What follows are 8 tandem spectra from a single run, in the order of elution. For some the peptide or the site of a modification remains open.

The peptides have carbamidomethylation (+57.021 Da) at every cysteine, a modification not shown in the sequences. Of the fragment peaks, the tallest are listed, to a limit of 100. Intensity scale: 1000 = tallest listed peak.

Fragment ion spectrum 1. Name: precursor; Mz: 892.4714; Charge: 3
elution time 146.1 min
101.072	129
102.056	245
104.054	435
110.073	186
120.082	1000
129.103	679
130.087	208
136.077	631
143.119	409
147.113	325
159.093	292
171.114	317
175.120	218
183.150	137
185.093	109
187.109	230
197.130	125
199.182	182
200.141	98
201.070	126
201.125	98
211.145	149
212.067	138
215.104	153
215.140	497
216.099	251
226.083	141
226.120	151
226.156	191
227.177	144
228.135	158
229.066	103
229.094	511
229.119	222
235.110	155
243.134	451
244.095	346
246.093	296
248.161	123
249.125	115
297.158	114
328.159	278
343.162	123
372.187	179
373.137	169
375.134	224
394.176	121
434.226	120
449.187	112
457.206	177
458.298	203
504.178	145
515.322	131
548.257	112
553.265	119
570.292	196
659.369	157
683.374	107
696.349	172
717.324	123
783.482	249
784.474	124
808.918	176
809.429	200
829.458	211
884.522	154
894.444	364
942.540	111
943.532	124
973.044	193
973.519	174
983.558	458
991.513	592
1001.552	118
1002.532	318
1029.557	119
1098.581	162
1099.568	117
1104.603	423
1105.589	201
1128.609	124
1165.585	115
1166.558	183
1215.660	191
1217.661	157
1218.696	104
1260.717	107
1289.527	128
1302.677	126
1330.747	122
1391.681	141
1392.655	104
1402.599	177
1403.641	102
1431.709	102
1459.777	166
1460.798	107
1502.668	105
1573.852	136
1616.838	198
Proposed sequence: MNEELINSAVSFLKDPQVGGSPLTK selected as M+1 (85%); MNEELIN(deam)SAVSFLKDPQVGGSPLTK (5%)
The 1 Da shift has two readings: isotope or deamidation.
Bonds covered: 11 of 24; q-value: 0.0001; Measured neutral mass: 2674.392 Da (M+1 peak)
Annotated peaks, taking the likeliest candidate:
| m/z | ion |
|---|---|
| 101.072 | Imm-Q |
| 102.056 | Imm-E |
| 104.054 | Imm-M |
| 120.082 | Imm-F |
| 129.103 | y1-H2O |
| 130.087 | y1-NH3 |
| 147.113 | y1 |
| 229.066 | b2-NH3 |
| 246.093 | b2 |
| 248.161 | y2 |
| 372.187 | NSAV internal |
| 373.137 | NEE internal |
| 375.134 | b3 |
| 458.298 | y4 |
| 504.178 | b4 |
| 659.369 | y7 |
| 983.558 | y10 |
| 1029.557 | y20++ |
| 1098.581 | y11 |
| 1573.852 | y15 |

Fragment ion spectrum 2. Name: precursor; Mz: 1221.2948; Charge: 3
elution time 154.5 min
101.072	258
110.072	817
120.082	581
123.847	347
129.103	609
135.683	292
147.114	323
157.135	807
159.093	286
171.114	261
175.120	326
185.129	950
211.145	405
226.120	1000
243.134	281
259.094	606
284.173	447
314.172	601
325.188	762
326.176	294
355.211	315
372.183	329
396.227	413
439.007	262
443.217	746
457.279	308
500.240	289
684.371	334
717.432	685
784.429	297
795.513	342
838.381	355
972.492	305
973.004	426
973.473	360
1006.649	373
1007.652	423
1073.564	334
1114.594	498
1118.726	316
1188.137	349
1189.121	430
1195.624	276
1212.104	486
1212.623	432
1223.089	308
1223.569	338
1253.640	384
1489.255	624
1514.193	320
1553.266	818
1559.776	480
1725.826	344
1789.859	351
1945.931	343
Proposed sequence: ALEELGAGDQ(deam)GIMFGYATDETDEKLPLTILLAHK selected as M+1 (65%); ALEELGAGDQGIMFGYATDETDEKLPLTILLAHK selected as M+2 (25%)
The 1 Da shift has two readings: isotope or deamidation.
Measured neutral mass: 3660.863 Da (M+1 peak)
Annotated peaks, taking the likeliest candidate:
| m/z | ion |
|---|---|
| 110.072 | Imm-H |
| 120.082 | Imm-F |
| 129.103 | y1-H2O |
| 147.114 | y1 |
| 157.135 | a2 |
| 185.129 | b2 |
| 284.173 | y2 |
| 314.172 | b3 |
| 355.211 | y3 |
| 443.217 | b4 |
| 795.513 | y7 |
| 1114.594 | y20++ |
| 1118.726 | y10 |
| 1188.137 | y21++ |
| 1253.640 | y22++ |
| 1489.255 | y27++ |
| 1553.266 | y29++ |

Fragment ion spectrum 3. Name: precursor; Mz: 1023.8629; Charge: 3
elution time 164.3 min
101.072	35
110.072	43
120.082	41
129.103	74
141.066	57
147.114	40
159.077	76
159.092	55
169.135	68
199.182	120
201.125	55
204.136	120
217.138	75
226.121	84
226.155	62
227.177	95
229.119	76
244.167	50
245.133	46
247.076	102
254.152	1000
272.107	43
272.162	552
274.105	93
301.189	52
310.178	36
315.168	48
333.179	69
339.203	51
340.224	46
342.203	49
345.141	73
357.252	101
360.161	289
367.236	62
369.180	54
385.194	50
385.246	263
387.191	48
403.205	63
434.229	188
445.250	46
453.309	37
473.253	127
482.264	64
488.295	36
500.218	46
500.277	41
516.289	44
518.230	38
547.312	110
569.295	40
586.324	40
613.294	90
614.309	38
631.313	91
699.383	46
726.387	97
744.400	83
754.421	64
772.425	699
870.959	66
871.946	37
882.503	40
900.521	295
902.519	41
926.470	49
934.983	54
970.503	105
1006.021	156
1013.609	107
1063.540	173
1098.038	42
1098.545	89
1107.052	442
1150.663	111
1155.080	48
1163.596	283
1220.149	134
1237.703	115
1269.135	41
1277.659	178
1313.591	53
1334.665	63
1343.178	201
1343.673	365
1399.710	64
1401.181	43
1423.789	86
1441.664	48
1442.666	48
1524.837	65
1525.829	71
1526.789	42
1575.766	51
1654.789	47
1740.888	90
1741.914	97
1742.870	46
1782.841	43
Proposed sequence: GTIIMDLLSDAAQSETWSHIKPQLTEGK (75%)
Measured neutral mass: 3068.567 Da
Annotated peaks:
| m/z | ion |
|---|---|
| 101.072 | Imm-Q |
| 110.072 | Imm-H |
| 129.103 | y1-H2O |
| 141.066 | b2-H2O |
| 147.114 | y1 |
| 159.077 | b2 |
| 159.092 | Imm-W |
| 199.182 | II-CO internal |
| 201.125 | LS internal |
| 204.136 | y2 |
| 217.138 | IM-CO internal |
| 226.121 | PQ internal |
| 226.155 | KP internal |
| 227.177 | II internal |
| 229.119 | DL internal |
| 244.167 | a3 |
| 245.133 | IM internal |
| 247.076 | MD internal |
| 254.152 | b3-H2O |
| 272.162 | b3 |
| 274.105 | SDA internal |
| 315.168 | y3-H2O |
| 333.179 | y3 |
| 339.203 | PQL internal |
| 342.203 | DLL internal |
| 345.141 | QSE internal |
| 357.252 | a4 |
| 360.161 | IMD internal |
| 367.236 | b4-H2O |
| 385.246 | b4 |
| 387.191 | LSDA internal |
| 434.229 | y4 |
| 488.295 | a5 |
| 516.289 | b5 |
| 547.312 | y5 |
| 569.295 | PQLTE internal |
| 631.313 | b6 |
| 726.387 | b7-H2O |
| 744.400 | b7 |
| 754.421 | y7-H2O |
| 772.425 | y7 |
| 870.959 | y15++ |
| 882.503 | y8-H2O |
| 900.521 | y8 |
| 926.470 | y16-NH3++ |
| 934.983 | y16++ |
| 970.503 | y17++ |
| 1006.021 | y18++ |
| 1013.609 | y9 |
| 1063.540 | y19++ |
| 1098.038 | y20-H2O++ |
| 1098.545 | y20-NH3++ |
| 1107.052 | y20++ |
| 1150.663 | y10 |
| 1155.080 | y21-NH3++ |
| 1163.596 | y21++ |
| 1220.149 | y22++ |
| 1237.703 | y11 |
| 1269.135 | y23-NH3++ |
| 1277.659 | y23++ |
| 1334.665 | y24-NH3++ |
| 1343.178 | y24++ |
| 1343.673 | y24++ isotope |
| 1399.710 | y25++ |
| 1423.789 | y12 |
| 1524.837 | y13 |
| 1525.829 | y13 isotope |
| 1740.888 | y15 |

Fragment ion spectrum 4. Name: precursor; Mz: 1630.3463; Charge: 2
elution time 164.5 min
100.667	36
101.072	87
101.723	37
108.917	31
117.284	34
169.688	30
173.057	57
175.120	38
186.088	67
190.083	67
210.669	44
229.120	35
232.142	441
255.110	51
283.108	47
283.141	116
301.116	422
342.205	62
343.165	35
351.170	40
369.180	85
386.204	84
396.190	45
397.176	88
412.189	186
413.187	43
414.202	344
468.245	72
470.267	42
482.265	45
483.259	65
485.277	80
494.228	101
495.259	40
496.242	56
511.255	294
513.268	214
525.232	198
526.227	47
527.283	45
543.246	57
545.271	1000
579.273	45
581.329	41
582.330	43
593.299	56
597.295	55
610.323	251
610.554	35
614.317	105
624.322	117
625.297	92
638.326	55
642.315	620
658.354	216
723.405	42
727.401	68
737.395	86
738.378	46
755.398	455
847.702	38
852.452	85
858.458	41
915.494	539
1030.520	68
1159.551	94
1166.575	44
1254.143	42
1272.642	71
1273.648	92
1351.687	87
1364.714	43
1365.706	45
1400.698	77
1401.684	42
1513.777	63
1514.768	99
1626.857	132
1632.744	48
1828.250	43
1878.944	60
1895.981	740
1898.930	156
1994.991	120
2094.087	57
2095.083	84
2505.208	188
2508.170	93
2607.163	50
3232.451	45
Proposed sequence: N(deam)GQLVEIPANEVVPGDILQLEDGTVIPTDGR (70%); NGQ(deam)LVEIPANEVVPGDILQLEDGTVIPTDGR (10%)
The peaks do not settle the modification site.
Measured neutral mass: 3258.678 Da
Annotated peaks, taking the likeliest candidate:
| m/z | ion |
|---|---|
| 101.072 | Imm-Q |
| 173.057 | b2 |
| 175.120 | y1 |
| 186.088 | GQ internal |
| 229.120 | VE internal |
| 232.142 | y2 |
| 283.108 | b3-H2O |
| 283.141 | PAN internal |
| 301.116 | b3 |
| 342.205 | LVE internal |
| 343.165 | NEV internal |
| 369.180 | VPGD internal |
| 386.204 | a4 |
| 396.190 | b4-H2O |
| 397.176 | b4-NH3 |
| 414.202 | b4 |
| 470.267 | QLVE internal |
| 485.277 | a5 |
| 495.259 | b5-H2O |
| 496.242 | b5-NH3 |
| 511.255 | PANEV internal |
| 513.268 | b5 |
| 545.271 | y5 |
| 610.323 | PANEVV internal |
| 614.317 | a6 |
| 642.315 | b6 |
| 658.354 | y6 |
| 727.401 | a7 |
| 737.395 | b7-H2O |
| 738.378 | b7-NH3 |
| 755.398 | b7 |
| 852.452 | b8 |
| 915.494 | y9 |
| 1030.520 | y10 |
| 1159.551 | y11 |
| 1166.575 | b11 |
| 1272.642 | y12 |
| 1273.648 | y12 isotope |
| 1364.714 | b13 |
| 1365.706 | y26-NH3++ |
| 1400.698 | y13 |
| 1513.777 | y14 |
| 1514.768 | y14 isotope |
| 1878.944 | y18-NH3 |
| 1895.981 | y18 |

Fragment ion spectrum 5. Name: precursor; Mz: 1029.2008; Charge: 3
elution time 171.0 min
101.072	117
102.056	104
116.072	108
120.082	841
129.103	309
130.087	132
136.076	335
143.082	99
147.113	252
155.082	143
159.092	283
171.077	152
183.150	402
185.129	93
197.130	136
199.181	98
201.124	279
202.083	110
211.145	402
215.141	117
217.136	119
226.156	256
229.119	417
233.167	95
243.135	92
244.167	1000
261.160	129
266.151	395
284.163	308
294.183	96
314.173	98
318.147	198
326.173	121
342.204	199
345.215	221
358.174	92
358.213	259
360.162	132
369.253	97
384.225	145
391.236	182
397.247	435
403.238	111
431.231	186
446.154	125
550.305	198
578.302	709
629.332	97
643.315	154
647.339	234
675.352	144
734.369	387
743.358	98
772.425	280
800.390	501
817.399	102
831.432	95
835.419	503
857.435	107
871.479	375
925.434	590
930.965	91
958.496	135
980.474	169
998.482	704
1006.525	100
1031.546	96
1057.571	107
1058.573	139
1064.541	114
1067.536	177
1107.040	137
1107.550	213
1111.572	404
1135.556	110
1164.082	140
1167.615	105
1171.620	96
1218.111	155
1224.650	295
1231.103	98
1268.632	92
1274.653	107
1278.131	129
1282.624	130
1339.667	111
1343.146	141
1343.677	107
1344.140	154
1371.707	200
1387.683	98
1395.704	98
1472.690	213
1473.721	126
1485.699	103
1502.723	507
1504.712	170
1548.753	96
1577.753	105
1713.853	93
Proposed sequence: FPGYLPPVSVNSEDPLFLLYTSGSTGTPK selected as M+2 (98%)
Bonds covered: 18 of 28; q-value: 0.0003; Measured neutral mass: 3084.581 Da (M+2 peak)
Annotated peaks:
| m/z | ion |
|---|---|
| 102.056 | Imm-E |
| 120.082 | Imm-F |
| 129.103 | y1-H2O |
| 130.087 | y1-NH3 |
| 136.076 | Imm-Y |
| 147.113 | y1 |
| 155.082 | PG internal |
| 183.150 | LP-CO internal |
| 197.130 | PV internal |
| 202.083 | NS internal |
| 211.145 | LP internal |
| 217.136 | a2 |
| 226.156 | y2-H2O |
| 233.167 | LF-CO internal |
| 244.167 | y2 |
| 261.160 | LF internal |
| 266.151 | PVS-H2O internal |
| 284.163 | PVS internal |
| 294.183 | PPV internal |
| 318.147 | PGY internal |
| 326.173 | DPL internal |
| 345.215 | y3 |
| 358.213 | PLF internal |
| 384.225 | y4-H2O |
| 431.231 | PGYL internal |
| 446.154 | NSED internal |
| 550.305 | a5 |
| 578.302 | b5 |
| 629.332 | y7-H2O |
| 647.339 | y7 |
| 675.352 | b6 |
| 734.369 | y8 |
| 817.399 | y9-H2O |
| 835.419 | y9 |
| 871.479 | b8 |
| 958.496 | b9 |
| 980.474 | y10-H2O |
| 998.482 | y10 |
| 1057.571 | b10 |
| 1058.573 | b10 isotope |
| 1111.572 | y11 |
| 1171.620 | b11 |
| 1224.650 | y12 |
| 1371.707 | y13 |
| 1387.683 | b13 |
| 1485.699 | b14-NH3 |
| 1502.723 | b14 |

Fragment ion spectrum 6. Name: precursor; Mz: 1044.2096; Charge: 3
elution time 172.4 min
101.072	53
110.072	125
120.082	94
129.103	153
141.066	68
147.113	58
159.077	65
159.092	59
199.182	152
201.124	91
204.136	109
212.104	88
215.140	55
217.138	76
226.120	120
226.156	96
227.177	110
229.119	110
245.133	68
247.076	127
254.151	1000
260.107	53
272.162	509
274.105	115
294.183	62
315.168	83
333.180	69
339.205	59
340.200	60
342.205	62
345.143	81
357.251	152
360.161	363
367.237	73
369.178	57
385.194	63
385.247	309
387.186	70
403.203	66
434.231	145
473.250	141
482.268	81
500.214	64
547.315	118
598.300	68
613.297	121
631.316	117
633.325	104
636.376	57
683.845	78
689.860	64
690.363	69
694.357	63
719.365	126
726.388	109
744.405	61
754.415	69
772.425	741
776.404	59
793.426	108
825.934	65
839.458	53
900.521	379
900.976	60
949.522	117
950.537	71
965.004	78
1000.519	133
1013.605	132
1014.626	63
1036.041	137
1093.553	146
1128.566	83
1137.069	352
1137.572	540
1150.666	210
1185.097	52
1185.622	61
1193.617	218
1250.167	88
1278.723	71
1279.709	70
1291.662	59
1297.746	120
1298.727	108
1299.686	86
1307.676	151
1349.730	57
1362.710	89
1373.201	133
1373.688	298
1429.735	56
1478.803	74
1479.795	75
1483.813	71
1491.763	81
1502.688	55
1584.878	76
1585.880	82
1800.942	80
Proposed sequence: GTIIMDLLSDAAQSETWFHIKPQLTEGK selected as M+1 (99%)
Bonds covered: 24 of 27; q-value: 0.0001; Measured neutral mass: 3129.607 Da (M+1 peak)
Annotated peaks:
| m/z | ion |
|---|---|
| 101.072 | Imm-Q |
| 110.072 | Imm-H |
| 120.082 | Imm-F |
| 129.103 | y1-H2O |
| 141.066 | b2-H2O |
| 147.113 | y1 |
| 159.077 | b2 |
| 159.092 | Imm-W |
| 199.182 | II-CO internal |
| 201.124 | LS internal |
| 204.136 | y2 |
| 215.140 | TI internal |
| 217.138 | IM-CO internal |
| 226.120 | PQ internal |
| 226.156 | KP internal |
| 227.177 | II internal |
| 229.119 | DL internal |
| 245.133 | IM internal |
| 247.076 | MD internal |
| 254.151 | b3-H2O |
| 272.162 | b3 |
| 274.105 | SDA internal |
| 315.168 | y3-H2O |
| 333.180 | y3 |
| 339.205 | PQL internal |
| 342.205 | DLL internal |
| 345.143 | QSE internal |
| 357.251 | a4 |
| 360.161 | IMD internal |
| 367.237 | b4-H2O |
| 385.247 | b4 |
| 434.231 | y4 |
| 547.315 | y5 |
| 613.297 | b6-H2O |
| 631.316 | b6 |
| 726.388 | b7-H2O |
| 744.405 | b7 |
| 754.415 | y7-H2O |
| 772.425 | y7 |
| 900.521 | y8 |
| 900.976 | y15++ |
| 965.004 | y16++ |
| 1000.519 | y17++ |
| 1013.605 | y9 |
| 1036.041 | y18++ |
| 1093.553 | y19++ |
| 1128.566 | y20-NH3++ |
| 1137.069 | y20++ |
| 1137.572 | y20++ isotope |
| 1150.666 | y10 |
| 1185.097 | y21-NH3++ |
| 1193.617 | y21++ |
| 1250.167 | y22++ |
| 1279.709 | y11-H2O |
| 1297.746 | y11 |
| 1307.676 | y23++ |
| 1373.201 | y24++ |
| 1429.735 | y25++ |
| 1483.813 | y12 |
| 1584.878 | y13 |
| 1585.880 | y13 isotope |
| 1800.942 | y15 |

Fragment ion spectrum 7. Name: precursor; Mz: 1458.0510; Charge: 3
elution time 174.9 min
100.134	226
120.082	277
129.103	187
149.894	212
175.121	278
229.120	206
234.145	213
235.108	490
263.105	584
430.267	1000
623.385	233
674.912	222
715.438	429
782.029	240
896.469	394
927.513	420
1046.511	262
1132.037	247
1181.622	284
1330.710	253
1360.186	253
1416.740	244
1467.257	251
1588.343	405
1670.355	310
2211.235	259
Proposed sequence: DFLSADEGAEYDQVIEIDLNTLEPHIN(deam)GPFTPDLATPVSK (35%)
Measured neutral mass: 4371.131 Da
Annotated peaks:
| m/z | ion |
|---|---|
| 120.082 | Imm-F |
| 129.103 | y1-H2O |
| 229.120 | ID internal |
| 234.145 | y2 |
| 235.108 | a2 |
| 263.105 | b2 |
| 430.267 | y4 |
| 715.438 | y7 |
| 896.469 | y17++ |
| 927.513 | y9 |
| 1181.622 | y22++ |
| 1360.186 | y25++ |
| 1416.740 | y26++ |

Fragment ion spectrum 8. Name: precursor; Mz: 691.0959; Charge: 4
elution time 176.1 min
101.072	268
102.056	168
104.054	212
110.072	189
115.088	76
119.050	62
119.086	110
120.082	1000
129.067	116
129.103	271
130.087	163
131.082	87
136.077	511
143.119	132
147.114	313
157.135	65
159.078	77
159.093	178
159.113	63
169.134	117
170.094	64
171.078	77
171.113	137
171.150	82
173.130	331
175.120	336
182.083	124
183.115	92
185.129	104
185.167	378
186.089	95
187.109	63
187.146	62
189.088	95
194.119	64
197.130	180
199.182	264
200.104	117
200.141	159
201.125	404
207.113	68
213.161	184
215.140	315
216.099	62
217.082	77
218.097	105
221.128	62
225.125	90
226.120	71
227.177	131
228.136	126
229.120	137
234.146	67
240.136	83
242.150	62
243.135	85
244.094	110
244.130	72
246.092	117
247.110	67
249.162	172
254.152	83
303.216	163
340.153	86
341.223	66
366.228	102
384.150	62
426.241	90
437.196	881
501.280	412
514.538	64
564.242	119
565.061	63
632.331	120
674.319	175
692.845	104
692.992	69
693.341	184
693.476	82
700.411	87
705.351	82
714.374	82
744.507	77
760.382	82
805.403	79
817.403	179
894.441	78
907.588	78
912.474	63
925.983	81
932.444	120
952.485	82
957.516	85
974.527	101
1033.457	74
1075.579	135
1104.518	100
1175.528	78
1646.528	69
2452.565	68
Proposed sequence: NMITGAAQMDGAIIVVAATDGQMPQTR selected as M+1 (90%)
Bonds covered: 7 of 26; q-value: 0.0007; Measured neutral mass: 2760.354 Da (M+1 peak)
Annotated peaks:
| m/z | ion |
|---|---|
| 101.072 | Imm-Q |
| 104.054 | Imm-M |
| 175.120 | y1 |
| 218.097 | a2 |
| 246.092 | b2 |
| 501.280 | y4 |
| 760.382 | y6 |
| 817.403 | y7 |
| 1033.457 | b10 |
| 1104.518 | y10 |

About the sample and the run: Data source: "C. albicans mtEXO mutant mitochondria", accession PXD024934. Sample origin: Candida albicans. Conditions of this sample: material: isolated mitochondria; extract: FASP trypsin digest. The enzyme used for digestion was trypsin. Recorded with HCD fragmentation (instrument: LTQ Orbitrap Elite).